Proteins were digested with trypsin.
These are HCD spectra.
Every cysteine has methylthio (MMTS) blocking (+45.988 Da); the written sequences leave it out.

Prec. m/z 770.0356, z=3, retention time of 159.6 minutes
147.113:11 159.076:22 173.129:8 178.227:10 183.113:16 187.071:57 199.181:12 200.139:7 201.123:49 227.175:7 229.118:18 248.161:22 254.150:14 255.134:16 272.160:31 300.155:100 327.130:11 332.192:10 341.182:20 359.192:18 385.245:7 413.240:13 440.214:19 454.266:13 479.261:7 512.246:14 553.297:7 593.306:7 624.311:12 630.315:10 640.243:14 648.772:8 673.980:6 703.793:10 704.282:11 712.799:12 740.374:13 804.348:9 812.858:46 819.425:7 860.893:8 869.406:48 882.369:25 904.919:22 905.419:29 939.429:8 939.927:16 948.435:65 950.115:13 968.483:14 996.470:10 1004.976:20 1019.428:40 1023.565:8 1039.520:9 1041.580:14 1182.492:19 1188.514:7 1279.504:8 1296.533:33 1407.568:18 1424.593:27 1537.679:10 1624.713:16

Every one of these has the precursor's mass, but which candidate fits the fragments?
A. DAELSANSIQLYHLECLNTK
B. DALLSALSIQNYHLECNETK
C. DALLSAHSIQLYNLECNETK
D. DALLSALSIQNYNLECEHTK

Option B. Matched b and y fragment ions: 3 for A, 20 for B, 11 for C and 18 for D.

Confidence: confident
Ions assigned:
m/z 147.113: y1
m/z 248.161: y2
m/z 640.243: y5
m/z 882.369: y7
m/z 1019.428: y8
m/z 1182.492: y9
m/z 1296.533: y10
m/z 648.772: y10++
m/z 1424.593: y11
m/z 712.799: y11++
m/z 1537.679: y12
m/z 1624.713: y13
m/z 812.858: y13++
m/z 869.406: y14++
m/z 904.919: y15++
m/z 948.435: y16++
m/z 1004.976: y17++
m/z 187.071: b2
m/z 300.155: b3
m/z 413.240: b4
m/z 359.192: y3-H2O
m/z 1279.504: y10-NH3
m/z 1407.568: y11-NH3
m/z 703.793: y11-H2O++
m/z 704.282: y11-NH3++
m/z 804.348: y13-NH3++
m/z 860.893: y14-NH3++
m/z 939.429: y16-H2O++
m/z 939.927: y16-NH3++
m/z 996.470: y17-NH3++
m/z 553.297: b6-H2O
m/z 159.076: a2
m/z 272.160: a3
m/z 385.245: a4
m/z 173.129: internal LS-CO
m/z 183.113: internal LS-H2O
m/z 199.181: internal LL-CO
m/z 201.123: internal LS
m/z 227.175: internal LL
m/z 905.419: y15++ 13C